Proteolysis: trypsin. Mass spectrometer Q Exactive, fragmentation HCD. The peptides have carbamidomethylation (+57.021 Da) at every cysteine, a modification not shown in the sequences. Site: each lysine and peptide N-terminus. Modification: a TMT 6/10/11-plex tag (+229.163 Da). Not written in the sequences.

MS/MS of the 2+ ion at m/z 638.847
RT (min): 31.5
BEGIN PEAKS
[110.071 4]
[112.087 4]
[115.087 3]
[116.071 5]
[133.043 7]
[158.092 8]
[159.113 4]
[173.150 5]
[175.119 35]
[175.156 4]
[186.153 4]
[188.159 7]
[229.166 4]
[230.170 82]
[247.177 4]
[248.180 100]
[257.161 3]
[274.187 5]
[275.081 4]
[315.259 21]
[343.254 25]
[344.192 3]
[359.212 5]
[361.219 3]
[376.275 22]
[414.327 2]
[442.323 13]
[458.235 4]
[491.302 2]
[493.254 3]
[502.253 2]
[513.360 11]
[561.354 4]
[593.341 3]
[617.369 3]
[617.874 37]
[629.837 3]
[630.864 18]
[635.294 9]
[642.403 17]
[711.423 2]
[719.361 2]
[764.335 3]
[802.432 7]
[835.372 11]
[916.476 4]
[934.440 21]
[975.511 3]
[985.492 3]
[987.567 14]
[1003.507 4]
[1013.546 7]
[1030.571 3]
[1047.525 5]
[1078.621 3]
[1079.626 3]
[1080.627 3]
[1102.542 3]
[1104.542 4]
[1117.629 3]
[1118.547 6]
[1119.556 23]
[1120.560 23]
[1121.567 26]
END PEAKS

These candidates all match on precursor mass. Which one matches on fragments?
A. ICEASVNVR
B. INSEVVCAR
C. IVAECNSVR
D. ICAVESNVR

Selected: C, IVAECNSVR. b and y ions with a match: 5 for A, 3 for B, 14 for C and 6 for D.

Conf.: confident, 99%
Fragment matches: 112.087 [immonium R-NH3], 133.043 [immonium C(cam)], 158.092 [y1-NH3], 175.119 [y1], 230.170 [tag ion], 257.161 [y2-NH3], 274.187 [y2], 315.259 [a1], 343.254 [b1], 344.192 [y3-NH3], 361.219 [y3], 414.327 [a2], 442.323 [b2], 458.235 [y4-NH3], 513.360 [b3], 629.837 [precursor-H2O^2], 635.294 [y5], 642.403 [b4], 764.335 [y6], 802.432 [b5], 835.372 [y7], 916.476 [b6], 934.440 [y8], 975.511 [a7], 985.492 [b7-H2O], 1003.507 [b7]